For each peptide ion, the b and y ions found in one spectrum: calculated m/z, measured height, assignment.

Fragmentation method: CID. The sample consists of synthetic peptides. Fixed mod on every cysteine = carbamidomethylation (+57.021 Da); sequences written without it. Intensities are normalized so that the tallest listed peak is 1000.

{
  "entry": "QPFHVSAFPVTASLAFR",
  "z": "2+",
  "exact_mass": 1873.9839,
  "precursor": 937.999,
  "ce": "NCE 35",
  "peak_mz": [322.187,373.187,393.224,506.256,506.309,510.246,593.341,606.314,609.314,633.846,664.378,683.380,696.346,751.909,765.425,767.383,777.409,825.444,864.494,873.970,914.452,961.547,1011.505,1108.615,1110.573,1179.652,1211.621,1266.684,1282.658,1365.753,1369.690,1482.774,1502.811,1553.811,1649.880,1700.880,1746.933],
  "intensity": [34,19,60,17,17,37,331,5,97,23,70,27,27,345,125,100,8,386,60,54,147,956,14,533,173,164,10,1000,10,277,14,8,53,5,36,17,4],
  "annotation": ["y2+","b3+","y3+","b9++","y4+","b4+","y5+","b11++","b5+","y12++","y6+","y13++","b6+","y14++","y7+","b7+","b15++","y15++","y8+","y16++","b8+","y9+","b9+","y10+","b10+","y11+","b11+","y12+","b12+","y13+","b13+","b14+","y14+","b15+","y15+","b16+","y16+"]
}

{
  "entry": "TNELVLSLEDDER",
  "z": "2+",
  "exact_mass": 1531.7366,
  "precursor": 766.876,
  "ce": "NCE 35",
  "peak_mz": [216.098,304.162,345.140,419.188,432.191,458.225,488.733,534.215,538.267,557.293,594.809,659.330,663.258,670.377,716.352,757.409,776.342,863.374,870.493,976.458,999.536,1075.527,1114.563,1188.611,1229.590,1317.653,1358.632,1431.696],
  "intensity": [6,64,74,37,1,151,1,197,6,312,1,19,505,342,6,197,282,954,103,1000,81,321,38,113,48,53,28,1],
  "annotation": ["b2+","y2+","b3+","y3+","y7++","b4+","y8++","y4+","y9++","b5+","y10++","y11++","y5+","b6+","y12++","b7+","y6+","y7+","b8+","y8+","b9+","y9+","b10+","y10+","b11+","y11+","b12+","y12+"]
}

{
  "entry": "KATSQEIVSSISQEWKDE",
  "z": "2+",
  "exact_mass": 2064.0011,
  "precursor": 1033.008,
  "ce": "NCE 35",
  "peak_mz": [301.187,388.219,391.182,472.756,516.272,516.278,561.259,577.262,616.330,645.320,654.309,680.359,706.304,744.881,758.404,775.373,834.363,837.920,839.402,857.473,901.968,921.395,933.442,944.505,959.481,968.960,1034.479,1121.511,1144.621,1208.543,1231.653,1307.611,1359.711,1420.695,1488.754,1549.738,1674.833,1677.797,1764.829,1802.928,1865.876,1936.913],
  "intensity": [5,13,109,11,29,29,3,193,14,99,11,9,86,36,221,29,51,70,67,457,42,387,34,131,1000,162,2,167,261,502,86,272,121,119,250,57,140,27,25,1,22,16],
  "annotation": ["b3+","b4+","y3+","b9++","b10++","b5+","y9++","y4+","b12++","b6+","y11++","b13++","y5+","b14++","b7+","y13++","y6+","b15++","y14++","b8+","b16++","y7+","y16++","b9+","b17++","y17++","y8+","y9+","b11+","y10+","b12+","y11+","b13+","y12+","b14+","y13+","b15+","y14+","y15+","b16+","y16+","y17+"]
}

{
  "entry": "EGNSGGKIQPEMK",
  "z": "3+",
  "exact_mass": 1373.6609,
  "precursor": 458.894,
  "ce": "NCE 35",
  "peak_mz": [139.580,147.113,187.071,204.102,252.628,278.153,301.114,316.657,372.188,373.199,388.146,407.196,436.217,437.247,445.168,465.758,494.268,502.189,504.249,537.784,549.265,594.806,614.785,623.316,630.284,632.307,743.368,745.391,871.427,873.486,930.508,968.480],
  "intensity": [2,30,12,1,112,86,22,69,120,63,15,11,52,134,26,248,711,19,1000,232,55,89,87,53,11,118,10,21,4,1,1,1],
  "annotation": ["y2++","y1+","b2+","y3++","y4++","y2+","b3+","y5++","b8++","y6++","b4+","y3+","b9++","y7++","b5+","y8++","y9++","b6+","y4+","y10++","b11++","y11++","b12++","y12++","b7+","y5+","b8+","y6+","b9+","y7+","y8+","b10+"]
}

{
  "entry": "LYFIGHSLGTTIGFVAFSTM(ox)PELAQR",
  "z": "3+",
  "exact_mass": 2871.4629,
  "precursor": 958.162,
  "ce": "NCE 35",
  "peak_mz": [303.178,308.674,357.201,366.197,374.215,424.223,466.255,481.242,487.299,494.766,524.758,537.307,545.290,594.329,598.292,616.341,633.811,652.356,680.867,683.345,713.394,731.388,754.401,785.390,803.935,818.420,839.454,860.429,892.456,912.988,931.504,961.477,971.491,988.525,1007.028,1028.033,1048.509,1071.549,1080.545,1089.573,1168.589,1190.620,1193.593,1195.578,1250.135,1266.615,1285.654,1298.665,1303.704,1349.683,1360.726,1365.683,1507.794,1512.752,1569.773,1606.863,1677.900,1783.905,1824.968,1912.000],
  "intensity": [26,2,15,20,142,27,32,38,79,9,33,21,19,46,70,37,33,22,76,49,1000,45,159,41,32,51,199,292,83,372,163,10,25,27,90,58,238,627,533,46,37,38,158,195,134,143,192,45,116,258,68,41,32,12,22,32,20,2,20,5],
  "annotation": ["y2+","y5++","y6++","b6++","y3+","b3+","b8++","y8++","y4+","b9++","y9++","b4+","b10++","b5+","y10++","y5+","y11++","b12++","b13++","y12++","y6+","b6+","b14++","y14++","b15++","b7+","b16++","y7+","y16++","b17++","b8+","y8+","y18++","b9+","b19++","y19++","y9+","y20++","b20++","b10+","y22++","b11+","b22++","y10+","b23++","y11+","b24++","y24++","b12+","b25++","b13+","y12+","b14+","y13+","y14+","b15+","b16+","y16+","b17+","b18+"]
}